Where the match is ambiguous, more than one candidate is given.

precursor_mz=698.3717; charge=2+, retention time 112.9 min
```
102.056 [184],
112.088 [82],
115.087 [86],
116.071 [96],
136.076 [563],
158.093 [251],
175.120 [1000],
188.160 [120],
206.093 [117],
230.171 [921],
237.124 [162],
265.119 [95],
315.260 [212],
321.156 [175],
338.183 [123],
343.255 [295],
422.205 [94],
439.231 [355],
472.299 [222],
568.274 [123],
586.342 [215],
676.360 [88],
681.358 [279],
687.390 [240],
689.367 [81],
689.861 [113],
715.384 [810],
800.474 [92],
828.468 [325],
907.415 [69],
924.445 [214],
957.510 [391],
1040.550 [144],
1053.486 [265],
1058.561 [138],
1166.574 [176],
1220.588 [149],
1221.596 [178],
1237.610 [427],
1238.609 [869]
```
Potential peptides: {"[TMT6plex]-IENIEYTER": 0.60, "[TMT6plex]-IENEIYTER": 0.35}
Precursor neutral mass: 1394.729 Da
Fragment annotation, taking the likeliest candidate: {"imm(E)": 102.056, "imm(R-NH3)": 112.088, "imm(Y)": 136.076, "y_1-NH3": 158.093, "y_1": 175.120, "cleaved tag": 230.171, "a_1": 315.260, "b_1": 343.255, "b_2": 472.299, "y_4": 568.274, "b_3": 586.342, "parent-H2O^2": 689.367, "parent-NH3^2": 689.861, "a_5": 800.474, "b_5": 828.468, "y_7-NH3": 907.415, "y_7": 924.445, "y_8": 1053.486}

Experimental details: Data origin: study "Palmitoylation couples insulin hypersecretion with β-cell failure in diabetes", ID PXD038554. The sample was prepared from Mus musculus. Enzyme used for proteolysis: trypsin. Spectra were acquired on Q Exactive HF.